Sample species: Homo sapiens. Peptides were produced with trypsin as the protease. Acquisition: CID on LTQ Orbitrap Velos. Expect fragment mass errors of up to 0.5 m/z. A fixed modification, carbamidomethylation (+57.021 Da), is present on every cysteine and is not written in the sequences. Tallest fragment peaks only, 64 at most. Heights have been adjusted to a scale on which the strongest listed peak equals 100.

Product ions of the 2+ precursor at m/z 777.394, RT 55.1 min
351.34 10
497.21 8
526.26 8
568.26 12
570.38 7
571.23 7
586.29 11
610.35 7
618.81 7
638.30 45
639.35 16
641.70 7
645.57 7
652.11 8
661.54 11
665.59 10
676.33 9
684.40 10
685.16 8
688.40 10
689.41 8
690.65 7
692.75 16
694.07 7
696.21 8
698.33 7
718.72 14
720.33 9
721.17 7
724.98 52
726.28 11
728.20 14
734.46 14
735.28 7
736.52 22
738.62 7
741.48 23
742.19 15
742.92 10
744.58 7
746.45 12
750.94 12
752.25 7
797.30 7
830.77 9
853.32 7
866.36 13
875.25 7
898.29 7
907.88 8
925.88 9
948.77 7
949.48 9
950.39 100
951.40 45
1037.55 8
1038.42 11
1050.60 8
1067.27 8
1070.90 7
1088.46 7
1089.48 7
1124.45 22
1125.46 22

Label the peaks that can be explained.
586.29 [b7-H2O], 638.30 [y6], 639.35 [y6 13C], 641.70 [y13^2], 724.98 [y7], 853.32 [y8], 898.29 [b10-H2O], 950.39 [y9], 951.40 [y9 13C], 1037.55 [y10], 1124.45 [y11]

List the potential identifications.
#1 AISSASSPQSPGDALR(+10), 99%

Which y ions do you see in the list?
y6, y7, y8, y9, y10, y11 and y13.

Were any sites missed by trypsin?
It has none.

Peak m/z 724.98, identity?
Ion y7 is the peak at m/z 724.98: the last 7 residues (SPGDALR), charge 1+.

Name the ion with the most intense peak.
At m/z 950.39 the ion is y9, which denotes the last 9 residues (PQSPGDALR), charge 1+.